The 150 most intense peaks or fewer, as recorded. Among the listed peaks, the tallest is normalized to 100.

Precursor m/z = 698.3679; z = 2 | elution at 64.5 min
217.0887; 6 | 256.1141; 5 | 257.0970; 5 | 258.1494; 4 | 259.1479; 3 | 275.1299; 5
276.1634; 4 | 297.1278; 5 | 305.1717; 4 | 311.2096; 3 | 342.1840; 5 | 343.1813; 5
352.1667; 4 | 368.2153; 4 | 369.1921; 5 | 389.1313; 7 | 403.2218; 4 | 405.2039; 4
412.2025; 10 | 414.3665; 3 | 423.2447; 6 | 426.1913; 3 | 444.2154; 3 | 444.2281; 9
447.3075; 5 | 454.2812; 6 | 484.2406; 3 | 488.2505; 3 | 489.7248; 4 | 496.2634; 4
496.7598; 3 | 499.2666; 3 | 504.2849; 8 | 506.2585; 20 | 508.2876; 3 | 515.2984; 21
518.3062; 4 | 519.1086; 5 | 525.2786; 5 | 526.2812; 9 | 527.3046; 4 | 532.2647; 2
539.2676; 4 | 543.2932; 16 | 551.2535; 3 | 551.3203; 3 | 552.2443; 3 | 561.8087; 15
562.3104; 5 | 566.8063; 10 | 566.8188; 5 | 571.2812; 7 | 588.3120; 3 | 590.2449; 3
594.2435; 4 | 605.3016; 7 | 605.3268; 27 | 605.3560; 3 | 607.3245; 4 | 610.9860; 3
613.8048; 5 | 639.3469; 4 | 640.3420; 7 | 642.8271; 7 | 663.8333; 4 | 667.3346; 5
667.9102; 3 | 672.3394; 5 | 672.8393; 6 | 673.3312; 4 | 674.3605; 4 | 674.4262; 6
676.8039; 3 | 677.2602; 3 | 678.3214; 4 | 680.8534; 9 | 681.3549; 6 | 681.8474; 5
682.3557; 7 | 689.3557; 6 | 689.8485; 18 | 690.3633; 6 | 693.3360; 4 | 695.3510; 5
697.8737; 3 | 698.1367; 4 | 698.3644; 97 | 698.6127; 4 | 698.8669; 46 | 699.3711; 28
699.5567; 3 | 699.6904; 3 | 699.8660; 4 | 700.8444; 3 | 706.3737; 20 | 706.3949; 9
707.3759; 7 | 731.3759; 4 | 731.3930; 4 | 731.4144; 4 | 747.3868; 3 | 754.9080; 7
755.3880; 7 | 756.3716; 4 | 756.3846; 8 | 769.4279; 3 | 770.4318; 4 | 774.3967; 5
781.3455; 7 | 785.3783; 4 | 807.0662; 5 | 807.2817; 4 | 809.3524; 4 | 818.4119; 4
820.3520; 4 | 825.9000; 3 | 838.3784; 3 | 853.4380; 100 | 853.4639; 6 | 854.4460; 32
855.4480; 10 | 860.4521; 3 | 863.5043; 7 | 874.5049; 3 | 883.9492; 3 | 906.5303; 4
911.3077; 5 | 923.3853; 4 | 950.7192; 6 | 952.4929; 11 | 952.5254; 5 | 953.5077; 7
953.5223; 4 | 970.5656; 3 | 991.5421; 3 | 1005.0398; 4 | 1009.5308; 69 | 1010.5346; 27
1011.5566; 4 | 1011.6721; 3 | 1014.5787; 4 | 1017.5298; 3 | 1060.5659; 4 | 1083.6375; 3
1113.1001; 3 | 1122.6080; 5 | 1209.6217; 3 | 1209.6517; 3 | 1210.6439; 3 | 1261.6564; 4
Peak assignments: y2 (276.1634) | y3 (405.2039) | y4 (506.2585) | y5 (605.3268) | y6 (706.3737) | y7 (853.4380) | y8 (952.5254) | y9 (1009.5308) | y10 (1122.6080) | y10^2 (561.8087) | y11 (1209.6517) | b4 (444.2281) | b5 (543.2932) | b9 (991.5421) | y4-18 (488.2505) | y9-18^2 (496.2634) | b3-18 (369.1921) | b5-18 (525.2786) | b6-18 (672.3394) | a5 (515.2984) | p-18^2 (689.3557) | p-17^2 (689.8485) | p^2 (698.3644) | y10^2 M+1 (562.3104) | p^2 M+1 (698.8669) | p^2 M+2 (699.3711) | y6 M+1 (707.3759) | y7 M+1 (854.4460) | y7 M+2 (855.4480) | y8 M+1 (953.5223) | y9 M+1 (1010.5346)
Putative peptide: WSIGVFTVTETR
Estimated confidence: almost certain
Modifications: none | Chemical formula: C64H98N16O19 | Theoretical neutral mass: 1394.7194 Da | Error: +1.3 ppm | Matched intensity: 53% | Bond coverage: 10 of 11 | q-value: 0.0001 | Source protein: CD177 molecule (CD177, E1BF48) | Position in protein: 383-394 | Precursor neutral mass: 1394.721 Da

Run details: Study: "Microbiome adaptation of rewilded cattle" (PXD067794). Species: Bos taurus. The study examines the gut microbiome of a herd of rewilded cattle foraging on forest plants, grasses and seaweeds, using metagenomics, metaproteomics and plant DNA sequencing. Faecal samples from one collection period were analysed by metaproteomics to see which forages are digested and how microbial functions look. Sample details: material: feces; setting: rewilded free-ranging herd, forest and coastal foraging; extract: microbial cell protein, in-gel tryptic digest. For digestion, trypsin was used. The instrument was timsTOF Pro.